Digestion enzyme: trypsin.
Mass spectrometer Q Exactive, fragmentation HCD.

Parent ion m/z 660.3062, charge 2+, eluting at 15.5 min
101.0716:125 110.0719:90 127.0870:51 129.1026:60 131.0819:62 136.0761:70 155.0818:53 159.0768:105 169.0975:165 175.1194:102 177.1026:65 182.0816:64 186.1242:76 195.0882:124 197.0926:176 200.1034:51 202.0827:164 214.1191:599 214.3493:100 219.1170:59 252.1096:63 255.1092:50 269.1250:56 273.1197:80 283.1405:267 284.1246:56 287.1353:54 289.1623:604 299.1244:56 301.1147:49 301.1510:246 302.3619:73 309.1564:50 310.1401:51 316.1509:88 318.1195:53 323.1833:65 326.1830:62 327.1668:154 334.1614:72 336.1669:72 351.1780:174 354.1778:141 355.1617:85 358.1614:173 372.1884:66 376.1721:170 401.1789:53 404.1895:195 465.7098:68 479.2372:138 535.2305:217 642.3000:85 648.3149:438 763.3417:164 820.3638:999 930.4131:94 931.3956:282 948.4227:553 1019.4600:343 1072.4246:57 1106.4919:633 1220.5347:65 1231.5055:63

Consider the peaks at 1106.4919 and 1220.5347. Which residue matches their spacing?
The peaks are 114.0428 apart, matching asparagine (N) with residue mass 114.0429.

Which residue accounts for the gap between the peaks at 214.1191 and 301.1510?
Gap of 87.0319 observed, consistent with residue mass 87.0320 for serine (S).

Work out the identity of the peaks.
{"101.0716": "imm(Q)", "131.0819": "int(SA-CO)", "159.0768": "int(SA)", "175.1194": "y1", "186.1242": "a2", "197.0926": "b2-NH3", "200.1034": "int(AQ)", "202.0827": "int(NS)", "214.1191": "b2", "255.1092": "int(NSA-H2O)", "269.1250": "int(SAQ-H2O)", "273.1197": "int(NSA)", "283.1405": "b3-H2O", "284.1246": "b3-NH3", "287.1353": "int(SAQ)", "289.1623": "y2", "301.1147": "int(QGD)", "301.1510": "b3", "354.1778": "b4-H2O", "355.1617": "b4-NH3", "372.1884": "b4", "401.1789": "int(NSAQ)", "404.1895": "y3", "465.7098": "y8-H2O^2", "535.2305": "y4", "648.3149": "y5", "763.3417": "y6", "820.3638": "y7", "930.4131": "y8-H2O", "931.3956": "y8-NH3", "948.4227": "y8", "1019.4600": "y9", "1106.4919": "y10", "1220.5347": "y11"}

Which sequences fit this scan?
VNSAQGDLMDNR (prob. 0.99)

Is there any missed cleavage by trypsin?
None.

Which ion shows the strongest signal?
The peak at m/z 820.3638 is the ion y7, which here means the last 7 residues (GDLMDNR), charge 1+.